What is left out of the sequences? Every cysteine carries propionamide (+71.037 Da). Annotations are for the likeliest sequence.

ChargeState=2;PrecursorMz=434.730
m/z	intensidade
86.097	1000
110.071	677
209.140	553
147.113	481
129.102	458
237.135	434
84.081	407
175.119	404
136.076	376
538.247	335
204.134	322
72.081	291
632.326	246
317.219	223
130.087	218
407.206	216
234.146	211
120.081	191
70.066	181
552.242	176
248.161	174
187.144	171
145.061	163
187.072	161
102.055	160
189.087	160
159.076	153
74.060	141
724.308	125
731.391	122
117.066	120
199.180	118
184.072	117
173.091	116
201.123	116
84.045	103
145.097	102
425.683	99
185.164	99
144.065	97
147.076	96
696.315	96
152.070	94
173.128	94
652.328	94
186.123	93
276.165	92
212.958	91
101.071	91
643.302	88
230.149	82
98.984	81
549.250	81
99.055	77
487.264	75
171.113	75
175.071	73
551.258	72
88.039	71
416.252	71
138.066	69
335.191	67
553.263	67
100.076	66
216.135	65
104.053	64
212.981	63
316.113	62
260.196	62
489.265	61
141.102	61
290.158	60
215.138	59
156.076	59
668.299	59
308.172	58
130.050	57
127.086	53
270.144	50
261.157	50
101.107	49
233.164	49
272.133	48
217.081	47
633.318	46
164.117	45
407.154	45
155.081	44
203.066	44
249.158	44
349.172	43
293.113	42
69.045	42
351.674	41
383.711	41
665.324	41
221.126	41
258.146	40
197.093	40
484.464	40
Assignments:
| m/z | ion |
|---|---|
| 147.11 | y1 |
| 204.13 | y2 |
| 317.22 | y3 |
| 632.33 | y6 |
| 731.39 | y7 |
| 237.14 | b2 |
| 308.17 | b3 |
| 552.24 | b5 |
| 665.32 | b6 |
| 129.10 | y1-H2O |
| 130.09 | y1-NH3 |
| 186.12 | y2-H2O |
| 290.16 | b3-H2O |
| 209.14 | a2 |
| 316.11 | internal-AEN[Deamidated] |
| 72.08 | V immonium |
| 84.05 | E-H2O immonium |
| 84.08 | K-NH3 immonium |
| 86.10 | L/I immonium |
| 101.11 | K immonium |
| 102.06 | E immonium |
| 110.07 | H immonium |
Best match: HVAEN[Deamidated]LGK
Match confidence: 98%
Molecular formula: C37H61N11O13; Theoretical neutral mass: 867.4450 Da; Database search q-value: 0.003; Residues whose order the peaks leave open: E4-N5

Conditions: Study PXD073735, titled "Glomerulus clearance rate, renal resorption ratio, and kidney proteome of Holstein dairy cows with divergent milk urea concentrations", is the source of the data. The sample material stems from Bos taurus. Conditions of this sample: strain: German Holstein; material: kidney cortex and medulla; medium: total mixed ration, 15% crude protein. Digestion enzyme: trypsin. The mass spectrometer was Q Exactive HF.